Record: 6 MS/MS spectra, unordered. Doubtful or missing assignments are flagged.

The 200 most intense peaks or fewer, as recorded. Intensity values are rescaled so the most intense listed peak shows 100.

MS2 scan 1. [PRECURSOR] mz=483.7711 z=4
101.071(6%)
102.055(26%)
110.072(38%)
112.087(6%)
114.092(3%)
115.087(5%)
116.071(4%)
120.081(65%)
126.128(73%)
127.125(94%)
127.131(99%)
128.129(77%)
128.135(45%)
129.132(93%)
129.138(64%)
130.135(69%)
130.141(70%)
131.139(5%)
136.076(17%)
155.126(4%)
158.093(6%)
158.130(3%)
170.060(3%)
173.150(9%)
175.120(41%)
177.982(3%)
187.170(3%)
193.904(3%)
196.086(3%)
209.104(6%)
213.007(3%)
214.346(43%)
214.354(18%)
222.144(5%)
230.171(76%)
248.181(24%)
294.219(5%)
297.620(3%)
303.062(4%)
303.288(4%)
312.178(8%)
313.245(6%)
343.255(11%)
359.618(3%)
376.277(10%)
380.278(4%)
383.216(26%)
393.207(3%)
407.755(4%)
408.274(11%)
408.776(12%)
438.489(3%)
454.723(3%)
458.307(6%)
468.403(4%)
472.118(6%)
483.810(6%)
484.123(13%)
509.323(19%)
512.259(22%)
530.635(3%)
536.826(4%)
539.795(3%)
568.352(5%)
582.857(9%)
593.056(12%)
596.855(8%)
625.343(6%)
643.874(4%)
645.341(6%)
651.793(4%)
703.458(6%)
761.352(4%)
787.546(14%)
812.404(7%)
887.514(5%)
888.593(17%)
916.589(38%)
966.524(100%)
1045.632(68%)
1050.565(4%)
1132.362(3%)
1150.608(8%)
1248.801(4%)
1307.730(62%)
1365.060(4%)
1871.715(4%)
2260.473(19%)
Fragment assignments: 175.120 (y1 +R); 312.178 (y2 +H); 383.216 (y3 +A); 512.259 (y4 +E); 625.343 (y5 +L); 343.255 (b1 +(tmt)-I); 787.546 (b3 +SK(tmt)); 916.589 (b4 +E); 1045.632 (b5 +E); 596.855 (b6 2+ +F); 1307.730 (b7 +D); 158.093 (y1-NH3); 888.593 (a4); 102.055 (imm. E); 110.072 (imm. H); 112.087 (imm. R-NH3); 120.081 (imm. F); 230.171 (intact tag); 126.128 (tag reporter); 127.125 (tag reporter); 127.131 (tag reporter); 128.129 (tag reporter); 128.135 (tag reporter); 129.132 (tag reporter); 129.138 (tag reporter); 130.135 (tag reporter); 130.141 (tag reporter); 131.139 (tag reporter)
Shortlist:
#1 (tmt)-ISK(tmt)EEFDLEAHR [99%]
Matched intensity: 70%; Order not fixed by the main ion series: S2-K3

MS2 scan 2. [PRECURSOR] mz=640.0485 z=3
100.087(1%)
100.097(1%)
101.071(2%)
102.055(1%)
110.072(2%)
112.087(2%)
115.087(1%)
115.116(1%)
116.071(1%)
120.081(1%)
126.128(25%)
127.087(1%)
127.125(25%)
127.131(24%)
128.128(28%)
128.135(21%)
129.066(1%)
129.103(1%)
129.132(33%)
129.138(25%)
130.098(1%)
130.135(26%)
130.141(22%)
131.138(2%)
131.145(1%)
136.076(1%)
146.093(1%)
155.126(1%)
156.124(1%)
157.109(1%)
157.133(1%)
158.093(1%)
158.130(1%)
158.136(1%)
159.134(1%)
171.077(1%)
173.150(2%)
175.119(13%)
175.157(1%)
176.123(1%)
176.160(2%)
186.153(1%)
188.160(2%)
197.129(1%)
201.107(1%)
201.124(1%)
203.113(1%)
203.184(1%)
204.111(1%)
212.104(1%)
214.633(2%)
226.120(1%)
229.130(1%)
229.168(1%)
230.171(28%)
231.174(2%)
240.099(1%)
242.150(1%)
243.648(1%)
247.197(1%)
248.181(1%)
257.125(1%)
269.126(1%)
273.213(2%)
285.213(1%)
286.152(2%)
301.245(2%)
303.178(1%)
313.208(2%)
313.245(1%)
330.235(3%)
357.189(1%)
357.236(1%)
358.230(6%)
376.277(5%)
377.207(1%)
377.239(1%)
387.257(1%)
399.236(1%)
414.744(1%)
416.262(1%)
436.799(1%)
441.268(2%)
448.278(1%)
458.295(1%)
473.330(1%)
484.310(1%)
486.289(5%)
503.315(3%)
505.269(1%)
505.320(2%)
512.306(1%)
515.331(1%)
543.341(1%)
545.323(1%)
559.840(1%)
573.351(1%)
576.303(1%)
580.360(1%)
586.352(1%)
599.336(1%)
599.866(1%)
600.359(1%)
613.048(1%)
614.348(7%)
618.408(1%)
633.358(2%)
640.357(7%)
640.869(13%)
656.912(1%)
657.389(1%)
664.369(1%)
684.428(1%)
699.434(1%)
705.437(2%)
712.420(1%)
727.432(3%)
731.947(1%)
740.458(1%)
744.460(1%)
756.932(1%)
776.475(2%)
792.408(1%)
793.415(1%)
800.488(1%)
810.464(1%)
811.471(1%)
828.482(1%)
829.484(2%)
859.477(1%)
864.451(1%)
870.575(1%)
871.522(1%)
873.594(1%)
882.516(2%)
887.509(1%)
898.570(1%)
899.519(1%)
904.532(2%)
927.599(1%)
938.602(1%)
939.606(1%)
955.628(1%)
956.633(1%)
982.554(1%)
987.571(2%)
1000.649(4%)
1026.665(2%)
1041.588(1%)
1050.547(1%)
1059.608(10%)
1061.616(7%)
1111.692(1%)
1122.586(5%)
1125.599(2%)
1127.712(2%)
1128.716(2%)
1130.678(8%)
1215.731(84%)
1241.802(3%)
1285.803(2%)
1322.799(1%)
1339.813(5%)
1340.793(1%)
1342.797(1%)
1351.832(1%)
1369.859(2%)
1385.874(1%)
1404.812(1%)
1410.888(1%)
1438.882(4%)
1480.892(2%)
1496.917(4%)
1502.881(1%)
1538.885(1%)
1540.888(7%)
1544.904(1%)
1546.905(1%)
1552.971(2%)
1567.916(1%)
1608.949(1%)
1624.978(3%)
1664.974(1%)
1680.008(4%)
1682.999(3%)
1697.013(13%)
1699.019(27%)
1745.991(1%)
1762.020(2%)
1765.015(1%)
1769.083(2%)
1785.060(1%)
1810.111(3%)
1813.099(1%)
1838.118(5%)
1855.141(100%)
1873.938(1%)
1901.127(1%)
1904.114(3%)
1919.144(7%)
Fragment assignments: 175.119 (y1 +R); 303.178 (y2 +Q); 416.262 (y3 +L); 515.331 (y4 +V); 436.799 (y5 2+ +K(tmt)); 358.230 (b1 +(tmt)-Q); 486.289 (b2 +Q); 614.348 (b3 +Q); 727.432 (b4 +L); 828.482 (b5 +T); 899.519 (b6 +A); 1502.881 (b9 +M(ox)K(tmt)V); 157.109 (y1-H2O); 158.093 (y1-NH3); 286.152 (y2-NH3); 399.236 (y3-NH3); 955.628 (y6-CH4SO); 1026.665 (y7-CH4SO); 1127.712 (y8-CH4SO); 1496.917 (y11-CH4SO); 810.464 (b5-H2O); 982.554 (b7-CH4SO); 1339.813 (b8-CH4SO); 1438.882 (b9-CH4SO); 330.235 (a1); 458.295 (a2); 586.352 (a3); 699.434 (a4); 800.488 (a5); 871.522 (a6); 101.071 (imm. Q); 112.087 (imm. R-NH3); 230.171 (intact tag); 126.128 (tag reporter); 127.125 (tag reporter); 127.131 (tag reporter); 128.128 (tag reporter); 128.135 (tag reporter); 129.132 (tag reporter); 129.138 (tag reporter); 130.135 (tag reporter); 130.141 (tag reporter); 131.138 (tag reporter); 131.145 (tag reporter); 176.123 (y1 13C); 231.174 (intact tag 13C); 811.471 (b5-H2O 13C); 956.633 (y6-CH4SO 13C); 1128.716 (y8-CH4SO 13C)
Shortlist:
#1 (tmt)-QQQLTAM(ox)K(tmt)VLQR [70%]
#2 (tmt)-QQQLTAM(ox)K(tmt)VIQR [20%]

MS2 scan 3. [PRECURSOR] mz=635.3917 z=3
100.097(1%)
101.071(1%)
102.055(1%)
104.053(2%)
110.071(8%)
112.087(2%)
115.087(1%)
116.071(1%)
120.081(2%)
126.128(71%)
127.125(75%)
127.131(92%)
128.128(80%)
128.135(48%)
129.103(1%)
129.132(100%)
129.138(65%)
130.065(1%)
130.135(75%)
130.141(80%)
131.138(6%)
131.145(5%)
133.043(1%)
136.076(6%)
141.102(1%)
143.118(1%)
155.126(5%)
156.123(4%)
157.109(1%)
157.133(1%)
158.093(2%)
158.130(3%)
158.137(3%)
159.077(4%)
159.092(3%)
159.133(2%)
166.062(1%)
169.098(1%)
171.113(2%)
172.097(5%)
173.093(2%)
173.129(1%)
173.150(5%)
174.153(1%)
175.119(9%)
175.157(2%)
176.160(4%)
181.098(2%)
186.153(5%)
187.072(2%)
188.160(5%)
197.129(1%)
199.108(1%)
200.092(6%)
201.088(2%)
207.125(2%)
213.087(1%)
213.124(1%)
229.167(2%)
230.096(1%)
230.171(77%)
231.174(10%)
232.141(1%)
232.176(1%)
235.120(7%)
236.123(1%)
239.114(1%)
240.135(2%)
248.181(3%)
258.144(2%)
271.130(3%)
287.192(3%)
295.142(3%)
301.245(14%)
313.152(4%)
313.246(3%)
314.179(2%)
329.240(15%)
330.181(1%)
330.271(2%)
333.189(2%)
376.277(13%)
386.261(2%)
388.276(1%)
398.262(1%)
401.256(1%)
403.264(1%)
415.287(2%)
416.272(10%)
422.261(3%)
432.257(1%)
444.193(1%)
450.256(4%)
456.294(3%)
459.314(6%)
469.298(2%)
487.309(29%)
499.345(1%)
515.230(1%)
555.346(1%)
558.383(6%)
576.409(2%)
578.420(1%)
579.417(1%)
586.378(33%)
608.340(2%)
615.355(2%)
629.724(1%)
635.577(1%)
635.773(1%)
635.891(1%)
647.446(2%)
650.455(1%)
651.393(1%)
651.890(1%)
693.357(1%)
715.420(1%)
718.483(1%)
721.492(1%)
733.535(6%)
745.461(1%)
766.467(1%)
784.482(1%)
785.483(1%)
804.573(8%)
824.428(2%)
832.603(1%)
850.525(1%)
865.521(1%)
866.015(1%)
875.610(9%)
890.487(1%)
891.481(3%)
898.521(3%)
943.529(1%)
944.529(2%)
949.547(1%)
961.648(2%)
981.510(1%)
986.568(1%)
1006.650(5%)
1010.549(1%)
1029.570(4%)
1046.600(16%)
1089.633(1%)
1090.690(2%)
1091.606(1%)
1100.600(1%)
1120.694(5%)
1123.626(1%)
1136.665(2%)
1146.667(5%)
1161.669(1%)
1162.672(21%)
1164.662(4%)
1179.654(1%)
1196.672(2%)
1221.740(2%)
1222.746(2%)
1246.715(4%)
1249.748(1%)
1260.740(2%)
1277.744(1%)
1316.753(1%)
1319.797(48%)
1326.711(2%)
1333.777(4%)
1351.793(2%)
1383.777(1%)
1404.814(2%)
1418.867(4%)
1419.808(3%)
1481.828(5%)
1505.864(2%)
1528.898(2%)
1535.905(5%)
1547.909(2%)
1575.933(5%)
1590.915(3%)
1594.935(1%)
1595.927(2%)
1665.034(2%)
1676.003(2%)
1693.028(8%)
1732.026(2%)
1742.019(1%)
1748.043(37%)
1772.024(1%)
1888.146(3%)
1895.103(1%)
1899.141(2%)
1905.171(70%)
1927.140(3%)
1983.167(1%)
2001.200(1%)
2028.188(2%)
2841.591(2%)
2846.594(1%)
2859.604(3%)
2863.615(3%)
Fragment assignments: 376.277 (y1 +K(tmt)); 733.535 (y2 +K(tmt)); 804.573 (y3 +A); 875.610 (y4 +A); 1006.650 (y5 +M); 1120.694 (y6 +N); 1221.740 (y7 +T); 1575.933 (y11); 329.240 (b1 +(tmt)-V); 416.272 (b2 +S); 487.309 (b3 +A); 586.378 (b4 +V); 784.482 (b6 +PT); 898.521 (b7 +N); 1029.570 (b8 +M); 1100.600 (b9 +A); 1528.898 (b11 +AK(tmt)); 651.393 (y8-NH3 2+); 398.262 (b2-H2O); 469.298 (b3-H2O); 766.467 (b6-H2O); 301.245 (a1); 388.276 (a2); 459.314 (a3); 558.383 (a4); 240.135 (int. SAV-H2O); 258.144 (int. SAV); 295.142 (int. PTN-H2O); 313.152 (int. PTN); 444.193 (int. PTNM); 515.230 (int. PTNMA); 104.053 (imm. M); 230.171 (intact tag); 126.128 (tag reporter); 127.125 (tag reporter); 127.131 (tag reporter); 128.128 (tag reporter); 128.135 (tag reporter); 129.132 (tag reporter); 129.138 (tag reporter); 130.135 (tag reporter); 130.141 (tag reporter); 131.138 (tag reporter); 131.145 (tag reporter); 231.174 (intact tag 13C); 232.176 (intact tag 13C2); 651.890 (y8-NH3 2+ 13C); 785.483 (b6 13C); 1222.746 (y7 13C)
Shortlist:
#1 (tmt)-VSAVPTNMAAK(tmt)K(tmt) [99%]
Matched intensity: 66%; Order not fixed by the main ion series: none

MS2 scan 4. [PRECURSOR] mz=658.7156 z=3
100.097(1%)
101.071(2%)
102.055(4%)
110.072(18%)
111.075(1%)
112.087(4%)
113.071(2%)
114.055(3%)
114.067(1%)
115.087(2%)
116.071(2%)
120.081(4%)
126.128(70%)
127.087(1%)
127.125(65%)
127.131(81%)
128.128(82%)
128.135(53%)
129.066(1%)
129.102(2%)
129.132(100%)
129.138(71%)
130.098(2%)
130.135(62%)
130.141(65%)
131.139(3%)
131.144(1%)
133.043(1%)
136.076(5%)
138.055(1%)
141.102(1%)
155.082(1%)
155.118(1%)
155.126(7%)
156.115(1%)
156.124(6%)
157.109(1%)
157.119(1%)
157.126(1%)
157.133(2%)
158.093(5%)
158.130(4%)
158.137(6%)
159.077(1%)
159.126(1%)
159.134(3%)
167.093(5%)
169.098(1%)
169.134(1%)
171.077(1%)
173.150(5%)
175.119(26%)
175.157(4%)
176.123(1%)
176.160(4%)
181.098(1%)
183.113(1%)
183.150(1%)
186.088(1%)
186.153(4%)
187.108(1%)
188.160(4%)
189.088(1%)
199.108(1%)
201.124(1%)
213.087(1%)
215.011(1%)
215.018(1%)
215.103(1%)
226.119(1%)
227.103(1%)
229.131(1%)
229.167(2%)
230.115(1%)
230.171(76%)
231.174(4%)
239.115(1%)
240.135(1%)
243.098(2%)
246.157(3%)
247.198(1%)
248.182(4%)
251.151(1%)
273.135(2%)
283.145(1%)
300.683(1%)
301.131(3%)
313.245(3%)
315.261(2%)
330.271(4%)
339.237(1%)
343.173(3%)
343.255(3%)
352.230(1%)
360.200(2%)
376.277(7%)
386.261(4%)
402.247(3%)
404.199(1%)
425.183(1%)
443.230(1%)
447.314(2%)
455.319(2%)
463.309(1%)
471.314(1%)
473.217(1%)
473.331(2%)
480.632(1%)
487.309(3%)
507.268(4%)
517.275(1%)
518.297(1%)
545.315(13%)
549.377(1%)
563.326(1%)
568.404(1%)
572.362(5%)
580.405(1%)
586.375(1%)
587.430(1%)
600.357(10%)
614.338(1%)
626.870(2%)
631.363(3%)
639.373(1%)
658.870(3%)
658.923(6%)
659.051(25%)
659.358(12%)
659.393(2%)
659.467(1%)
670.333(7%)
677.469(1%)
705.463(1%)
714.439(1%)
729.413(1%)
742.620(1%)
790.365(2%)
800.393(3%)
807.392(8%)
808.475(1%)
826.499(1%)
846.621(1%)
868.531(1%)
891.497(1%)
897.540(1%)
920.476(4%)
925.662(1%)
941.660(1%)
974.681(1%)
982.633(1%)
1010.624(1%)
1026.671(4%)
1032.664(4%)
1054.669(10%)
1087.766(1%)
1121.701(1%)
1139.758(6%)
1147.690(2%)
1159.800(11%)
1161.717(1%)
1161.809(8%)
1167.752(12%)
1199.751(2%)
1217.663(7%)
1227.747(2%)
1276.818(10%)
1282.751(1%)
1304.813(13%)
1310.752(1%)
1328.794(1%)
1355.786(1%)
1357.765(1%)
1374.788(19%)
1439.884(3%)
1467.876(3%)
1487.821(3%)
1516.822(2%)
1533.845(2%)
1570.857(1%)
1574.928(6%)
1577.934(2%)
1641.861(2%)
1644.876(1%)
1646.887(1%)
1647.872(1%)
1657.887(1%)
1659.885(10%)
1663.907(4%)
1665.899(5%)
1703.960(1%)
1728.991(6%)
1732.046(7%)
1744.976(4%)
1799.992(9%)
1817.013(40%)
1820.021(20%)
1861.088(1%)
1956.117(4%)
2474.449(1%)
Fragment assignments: 175.119 (y1 +R); 246.157 (y2 +A); 360.200 (y3 +N); 507.268 (y4 +F); 670.333 (y5 +Y); 807.392 (y6 +H); 404.199 (y6 2+); 920.476 (y7 +L); 639.373 (y8 2+ +K(tmt)); 1374.788 (y9 +P); 1732.046 (y10 +K(tmt)); 1861.088 (y11 +E); 114.055 (b1 +(ac)-A); 243.098 (b2 +E); 600.357 (b3 +K(tmt)); 300.683 (b3 2+); 1054.669 (b5 +PK(tmt)); 1167.752 (b6 +L); 1304.813 (b7 +H); 1467.876 (b8 +Y); 1728.991 (b10 +FN); 157.109 (y1-H2O); 158.093 (y1-NH3); 229.131 (y2-NH3); 343.173 (y3-NH3); 790.365 (y6-NH3); 1357.765 (y9-NH3); 215.103 (a2); 572.362 (a3); 1026.671 (a5); 1139.758 (a6); 1276.818 (a7); 1439.884 (a8); 425.183 (int. YFN); 568.404 (int. PK(tmt)L); 705.463 (int. PK(tmt)LH); 868.531 (int. PK(tmt)LHY); 925.662 (int. K(tmt)PK(tmt)L); 102.055 (imm. E); 110.072 (imm. H); 112.087 (imm. R-NH3); 120.081 (imm. F); 136.076 (imm. Y); 230.171 (intact tag); 126.128 (tag reporter); 127.125 (tag reporter); 127.131 (tag reporter); 128.128 (tag reporter); 128.135 (tag reporter); 129.132 (tag reporter); 129.138 (tag reporter); 130.135 (tag reporter); 130.141 (tag reporter); 131.139 (tag reporter); 131.144 (tag reporter); 111.075 (imm. H 13C); 176.123 (y1 13C); 231.174 (intact tag 13C)
Shortlist:
#1 (ac)-AEK(tmt)PK(tmt)LHYFNAR [99%]
Matched intensity: 71%; Order not fixed by the main ion series: none

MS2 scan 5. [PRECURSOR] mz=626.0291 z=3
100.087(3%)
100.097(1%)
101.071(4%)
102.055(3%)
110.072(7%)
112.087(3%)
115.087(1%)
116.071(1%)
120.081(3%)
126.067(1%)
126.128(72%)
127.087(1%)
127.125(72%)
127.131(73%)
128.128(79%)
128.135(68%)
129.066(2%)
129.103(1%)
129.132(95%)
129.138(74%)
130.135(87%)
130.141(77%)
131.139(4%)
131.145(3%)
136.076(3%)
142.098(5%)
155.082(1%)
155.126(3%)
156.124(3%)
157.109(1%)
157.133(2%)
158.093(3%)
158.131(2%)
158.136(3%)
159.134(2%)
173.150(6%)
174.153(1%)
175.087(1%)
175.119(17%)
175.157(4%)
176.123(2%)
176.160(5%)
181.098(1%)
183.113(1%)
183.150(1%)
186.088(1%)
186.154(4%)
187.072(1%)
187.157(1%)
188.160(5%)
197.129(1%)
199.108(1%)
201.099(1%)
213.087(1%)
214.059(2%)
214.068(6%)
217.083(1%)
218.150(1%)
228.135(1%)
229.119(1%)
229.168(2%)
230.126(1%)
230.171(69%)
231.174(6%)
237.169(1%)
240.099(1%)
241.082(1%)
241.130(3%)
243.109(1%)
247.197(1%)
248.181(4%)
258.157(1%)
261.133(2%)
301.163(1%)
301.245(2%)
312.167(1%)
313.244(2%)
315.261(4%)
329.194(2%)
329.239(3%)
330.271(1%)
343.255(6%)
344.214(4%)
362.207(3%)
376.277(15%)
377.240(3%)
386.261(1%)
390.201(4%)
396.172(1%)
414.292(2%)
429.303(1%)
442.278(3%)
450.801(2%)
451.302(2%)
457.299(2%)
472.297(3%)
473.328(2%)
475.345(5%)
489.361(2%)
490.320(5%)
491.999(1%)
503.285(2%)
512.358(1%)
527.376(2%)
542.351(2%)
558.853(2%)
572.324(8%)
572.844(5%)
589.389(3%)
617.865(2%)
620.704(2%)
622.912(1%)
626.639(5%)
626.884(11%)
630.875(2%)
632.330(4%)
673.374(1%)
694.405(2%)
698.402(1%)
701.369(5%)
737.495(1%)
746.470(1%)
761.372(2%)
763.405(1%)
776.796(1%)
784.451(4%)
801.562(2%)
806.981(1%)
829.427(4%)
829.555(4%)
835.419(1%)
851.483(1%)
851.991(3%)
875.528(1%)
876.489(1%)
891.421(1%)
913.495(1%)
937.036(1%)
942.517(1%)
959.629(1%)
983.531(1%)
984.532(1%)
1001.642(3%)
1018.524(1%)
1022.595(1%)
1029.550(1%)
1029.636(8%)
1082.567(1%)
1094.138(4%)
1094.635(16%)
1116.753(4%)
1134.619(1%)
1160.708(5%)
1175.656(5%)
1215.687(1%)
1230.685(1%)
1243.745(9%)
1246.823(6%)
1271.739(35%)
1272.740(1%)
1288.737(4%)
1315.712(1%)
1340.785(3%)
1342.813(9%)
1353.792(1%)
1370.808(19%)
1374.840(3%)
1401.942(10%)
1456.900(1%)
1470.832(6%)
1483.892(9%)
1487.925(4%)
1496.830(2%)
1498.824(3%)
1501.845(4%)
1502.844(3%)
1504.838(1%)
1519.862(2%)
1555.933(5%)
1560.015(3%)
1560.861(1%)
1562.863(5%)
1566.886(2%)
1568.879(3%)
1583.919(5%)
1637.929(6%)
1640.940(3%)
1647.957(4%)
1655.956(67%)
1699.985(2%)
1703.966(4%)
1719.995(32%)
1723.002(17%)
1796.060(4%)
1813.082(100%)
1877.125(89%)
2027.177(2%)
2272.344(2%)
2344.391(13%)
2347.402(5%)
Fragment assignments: 175.119 (y1 +R); 343.255 (b1 +(tmt)-L); 472.297 (b2 +E); 829.555 (b3 +K(tmt)); 450.801 (b4 2+ +A); 1029.636 (b5 +E); 1271.739 (b7 +NQ); 1370.808 (b8 +V); 1483.892 (b9 +L); 851.483 (b11 2+ +AM(ox)); 157.109 (y1-H2O); 158.093 (y1-NH3); 258.157 (y2-CH4SO); 329.194 (y3-CH4SO); 442.278 (y4-CH4SO); 983.531 (y9-CH4SO); 1340.785 (y10-CH4SO); 1353.792 (b8-NH3); 315.261 (a1); 801.562 (a3); 1001.642 (a5); 1243.745 (a7); 1342.813 (a8); 101.071 (imm. Q); 102.055 (imm. E); 112.087 (imm. R-NH3); 230.171 (intact tag); 126.128 (tag reporter); 127.125 (tag reporter); 127.131 (tag reporter); 128.128 (tag reporter); 128.135 (tag reporter); 129.132 (tag reporter); 129.138 (tag reporter); 130.135 (tag reporter); 130.141 (tag reporter); 131.139 (tag reporter); 131.145 (tag reporter); 176.123 (y1 13C); 231.174 (intact tag 13C); 1272.740 (b7 13C)
Shortlist:
#1 (tmt)-LEK(tmt)AENQVLAM(ox)R [90%]
Matched intensity: 57%; Order not fixed by the main ion series: N6-Q7, A10-M11

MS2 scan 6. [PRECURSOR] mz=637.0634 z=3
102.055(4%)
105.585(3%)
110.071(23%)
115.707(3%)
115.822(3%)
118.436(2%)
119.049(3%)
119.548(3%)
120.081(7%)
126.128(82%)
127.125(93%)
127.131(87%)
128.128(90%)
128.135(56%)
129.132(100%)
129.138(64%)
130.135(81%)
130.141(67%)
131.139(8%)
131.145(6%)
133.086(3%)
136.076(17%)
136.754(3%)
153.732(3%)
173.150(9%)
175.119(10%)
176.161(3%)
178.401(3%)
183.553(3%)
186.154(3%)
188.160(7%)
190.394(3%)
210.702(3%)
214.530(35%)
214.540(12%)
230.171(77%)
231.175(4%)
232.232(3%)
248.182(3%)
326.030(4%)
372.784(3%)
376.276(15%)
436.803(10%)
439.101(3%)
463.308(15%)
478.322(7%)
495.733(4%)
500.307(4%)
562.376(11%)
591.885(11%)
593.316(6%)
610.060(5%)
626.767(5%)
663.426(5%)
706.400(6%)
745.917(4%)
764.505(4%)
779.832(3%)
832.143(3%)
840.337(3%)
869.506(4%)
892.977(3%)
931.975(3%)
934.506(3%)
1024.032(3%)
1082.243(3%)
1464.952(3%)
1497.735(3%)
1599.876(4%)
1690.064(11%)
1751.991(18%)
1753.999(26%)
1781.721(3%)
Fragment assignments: 376.276 (y1 +K(tmt)); 463.308 (y2 +S); 562.376 (y3 +V); 663.426 (y4 +T); 436.803 (b4 2+); 230.171 (intact tag); 126.128 (tag reporter); 127.125 (tag reporter); 127.131 (tag reporter); 128.128 (tag reporter); 128.135 (tag reporter); 129.132 (tag reporter); 129.138 (tag reporter); 130.135 (tag reporter); 130.141 (tag reporter); 131.139 (tag reporter); 131.145 (tag reporter); 231.175 (intact tag 13C)
Shortlist:
#1 (tmt)-AK(tmt)LTM(ox)LNTVSK(tmt) [90%]
Matched intensity: 72%; Order not fixed by the main ion series: A1-T4, M5-N7

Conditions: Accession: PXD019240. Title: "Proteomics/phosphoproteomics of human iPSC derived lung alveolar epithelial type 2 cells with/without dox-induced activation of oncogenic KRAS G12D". Species sampled: Homo sapiens. Tryptic digestion, TMT 10-plex labelling of eight samples, pooling, basic reversed-phase HPLC into 12 fractions; each fraction analysed directly for proteome and after phosphopeptide enrichment; HCD on Q Exactive HF-X; MaxQuant/Andromeda peak lists. Proteins were cut into peptides with trypsin. Mass spectrometer: Q Exactive HF-X. Fragment m/z values are singly charged equivalents where a charge could be assigned, and as recorded otherwise.